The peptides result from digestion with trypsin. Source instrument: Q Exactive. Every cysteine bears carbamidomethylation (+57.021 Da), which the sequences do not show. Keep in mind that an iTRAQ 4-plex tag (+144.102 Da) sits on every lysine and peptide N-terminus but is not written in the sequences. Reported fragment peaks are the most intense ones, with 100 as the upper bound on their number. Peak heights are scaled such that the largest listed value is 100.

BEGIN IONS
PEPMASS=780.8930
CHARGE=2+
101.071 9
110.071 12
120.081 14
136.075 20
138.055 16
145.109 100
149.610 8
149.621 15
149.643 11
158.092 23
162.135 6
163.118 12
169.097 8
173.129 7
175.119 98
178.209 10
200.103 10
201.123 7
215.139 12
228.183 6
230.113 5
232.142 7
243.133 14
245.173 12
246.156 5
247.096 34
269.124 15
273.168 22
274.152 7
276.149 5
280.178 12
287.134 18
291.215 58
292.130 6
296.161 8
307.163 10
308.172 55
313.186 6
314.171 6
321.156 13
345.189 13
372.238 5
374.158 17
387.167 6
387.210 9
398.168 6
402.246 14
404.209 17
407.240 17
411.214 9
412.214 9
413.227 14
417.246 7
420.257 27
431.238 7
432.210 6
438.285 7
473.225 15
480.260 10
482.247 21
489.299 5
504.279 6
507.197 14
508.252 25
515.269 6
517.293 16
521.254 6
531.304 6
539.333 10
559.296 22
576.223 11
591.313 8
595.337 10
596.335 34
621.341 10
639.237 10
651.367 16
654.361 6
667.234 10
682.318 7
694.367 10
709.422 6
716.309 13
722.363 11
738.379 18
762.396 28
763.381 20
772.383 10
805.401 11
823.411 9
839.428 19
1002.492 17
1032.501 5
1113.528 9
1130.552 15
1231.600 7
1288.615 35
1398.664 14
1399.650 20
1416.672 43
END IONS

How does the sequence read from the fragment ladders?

The precursor m/z of 780.8930 at charge 2+ translates to a neutral mass of 1559.771 Da.

We read the y series from the C-terminus, starting from water plus a proton (19.018):
y1 175.119: +156.101 = R
y3 417.246: +242.127 = a gap that may be E + L/I (this step gives no order)
y4 504.279: +87.033 = S
y5 591.313: +87.034 = S
y6 738.379: +147.066 = F
y7 839.428: +101.049 = T
y8 1002.492: +163.064 = Y
y9 1130.552: +128.060 = Q
y10 1231.600: +101.048 = T
y11 1288.615: +57.015 = G
From the final y ion to the whole peptide (MH+): 272.16 = Q with the terminal +144.10

Starting from a proton (1.007), the b series reads from the N-terminus:
b1 273.168: +272.161 = Q with the terminal +144.10
b3 431.238: +158.070 = a gap that may be A + S, or G + T (this step gives no order)
b4 559.296: +128.058 = Q
b5 722.363: +163.067 = Y
b6 823.411: +101.048 = T

These singly charged ions give only part of the sequence: QGTQYTFSS[gap 242.127]R.

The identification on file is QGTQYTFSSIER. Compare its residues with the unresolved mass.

IE accounts for the 242.127 gap (calc. 242.127).
Peptide mass: 1559.770 Da (calculated).

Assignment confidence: 99%
Peak labels:
whole tag: 145.109
y1: 175.119
y11: 1288.615
y1-NH3: 158.092
b4: 559.296
b1: 273.168
Y immonium: 136.075
y7: 839.428
y6: 738.379
y2-NH3: 287.134
y8: 1002.492
y9: 1130.552
b3-H2O: 413.227
F immonium: 120.081
a1: 245.173
b5: 722.363
b6-H2O: 805.401
a5: 694.367
parent-NH3^2: 772.383
y9-NH3: 1113.528
Q immonium: 101.071
y7-H2O^2: 411.214
b6: 823.411
y5: 591.313
y10: 1231.600
b3: 431.238
y3: 417.246
a4: 531.304
y4: 504.279